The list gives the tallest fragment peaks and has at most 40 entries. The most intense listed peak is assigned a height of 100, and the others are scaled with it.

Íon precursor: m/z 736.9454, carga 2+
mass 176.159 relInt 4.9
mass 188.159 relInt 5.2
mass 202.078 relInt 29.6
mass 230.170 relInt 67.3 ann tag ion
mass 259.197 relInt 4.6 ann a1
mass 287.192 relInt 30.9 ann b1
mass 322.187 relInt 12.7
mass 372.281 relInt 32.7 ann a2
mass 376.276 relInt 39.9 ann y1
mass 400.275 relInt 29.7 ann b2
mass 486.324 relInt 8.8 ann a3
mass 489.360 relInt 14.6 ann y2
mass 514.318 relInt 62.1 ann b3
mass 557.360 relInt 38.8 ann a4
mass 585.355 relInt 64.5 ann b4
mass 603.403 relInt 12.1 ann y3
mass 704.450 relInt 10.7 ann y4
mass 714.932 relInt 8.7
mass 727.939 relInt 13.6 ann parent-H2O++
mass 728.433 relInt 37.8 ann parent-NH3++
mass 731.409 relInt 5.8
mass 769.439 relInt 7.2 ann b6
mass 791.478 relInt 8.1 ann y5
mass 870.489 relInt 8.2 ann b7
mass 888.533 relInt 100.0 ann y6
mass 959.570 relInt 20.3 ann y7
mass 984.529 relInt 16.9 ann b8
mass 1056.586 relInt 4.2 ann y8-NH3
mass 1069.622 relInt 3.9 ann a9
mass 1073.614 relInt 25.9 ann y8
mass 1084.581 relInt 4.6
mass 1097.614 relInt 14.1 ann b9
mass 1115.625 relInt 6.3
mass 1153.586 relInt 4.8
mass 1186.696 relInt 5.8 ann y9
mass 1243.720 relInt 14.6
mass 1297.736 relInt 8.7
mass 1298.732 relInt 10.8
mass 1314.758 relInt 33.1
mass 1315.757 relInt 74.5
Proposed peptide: (tmt)-GINAPSTNLK(tmt)
P(correct): 0.99
Close rivals: nothing close
PTMs: a TMT 6/10/11-plex tag on the N-terminus and a TMT 6/10/11-plex tag on K10 | Chemical formula: C59[13C]8H115N15[15N]2O19 | Monoisotopic mass: 1471.8764 Da | Share of listed intensity explained: 75% | Neutral mass: 1471.876 Da | Order not shown by the fragments: none

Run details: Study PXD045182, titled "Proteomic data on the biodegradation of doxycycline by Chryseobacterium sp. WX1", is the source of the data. Sample source (organism): Chryseobacterium sp. P567. The sample: strain: WX1; material: cells; time: 24 h; medium: doxycycline degradation medium. Digestion protease: trypsin. The spectra come from Orbitrap Exploris 480, and fragmentation was by HCD.